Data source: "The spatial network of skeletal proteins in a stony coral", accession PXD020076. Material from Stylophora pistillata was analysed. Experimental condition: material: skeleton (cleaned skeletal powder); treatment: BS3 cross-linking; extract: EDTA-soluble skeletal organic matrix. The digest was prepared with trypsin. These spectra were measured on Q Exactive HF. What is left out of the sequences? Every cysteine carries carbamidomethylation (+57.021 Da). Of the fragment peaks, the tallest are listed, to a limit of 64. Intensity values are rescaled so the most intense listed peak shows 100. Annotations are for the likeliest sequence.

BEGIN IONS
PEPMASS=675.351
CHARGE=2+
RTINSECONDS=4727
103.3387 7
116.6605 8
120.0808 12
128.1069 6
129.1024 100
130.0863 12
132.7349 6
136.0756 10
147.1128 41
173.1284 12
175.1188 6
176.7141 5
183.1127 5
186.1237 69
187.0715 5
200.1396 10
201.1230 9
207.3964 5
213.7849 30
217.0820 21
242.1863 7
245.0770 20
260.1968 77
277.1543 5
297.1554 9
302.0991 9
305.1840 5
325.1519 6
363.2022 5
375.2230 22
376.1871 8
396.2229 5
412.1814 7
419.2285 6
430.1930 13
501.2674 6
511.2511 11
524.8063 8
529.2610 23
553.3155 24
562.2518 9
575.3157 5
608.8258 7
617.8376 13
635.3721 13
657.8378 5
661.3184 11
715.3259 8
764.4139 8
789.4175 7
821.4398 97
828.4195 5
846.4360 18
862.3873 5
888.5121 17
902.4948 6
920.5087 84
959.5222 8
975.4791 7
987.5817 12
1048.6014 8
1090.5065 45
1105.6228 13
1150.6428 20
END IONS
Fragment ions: 120.0808 [imm. F], 129.1024 [y1-H2O], 130.0863 [y1-NH3], 147.1128 [y1], 186.1237 [int GK], 187.0715 [int EG], 217.0820 [a2], 242.1863 [y2-H2O], 245.0770 [b2], 260.1968 [y2], 302.0991 [b3], 375.2230 [y3], 376.1871 [int FLD], 412.1814 [b4-H2O], 430.1930 [b4], 501.2674 [a5], 511.2511 [b5-H2O], 524.8063 [y9^2], 529.2610 [b5], 553.3155 [y10^2], 608.8258 [y11-H2O^2], 617.8376 [y11^2], 635.3721 [y5], 715.3259 [b7], 764.4139 [y6], 821.4398 [y7], 862.3873 [b8], 902.4948 [y8-H2O], 920.5087 [y8], 975.4791 [b9], 1048.6014 [y9], 1090.5065 [b10], 1105.6228 [y10]
Matches:
- DEGKVGEFLDLK	0.99
Mods: none
Formula: C60H96N14O21
Bond coverage: 11 of 11
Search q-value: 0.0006
From protein: Uncharacterized protein (AWC38_SpisGene4534, A0A2B4SQ90)
Species: Stylophora pistillata
Peptide ends: one end was not made by the enzyme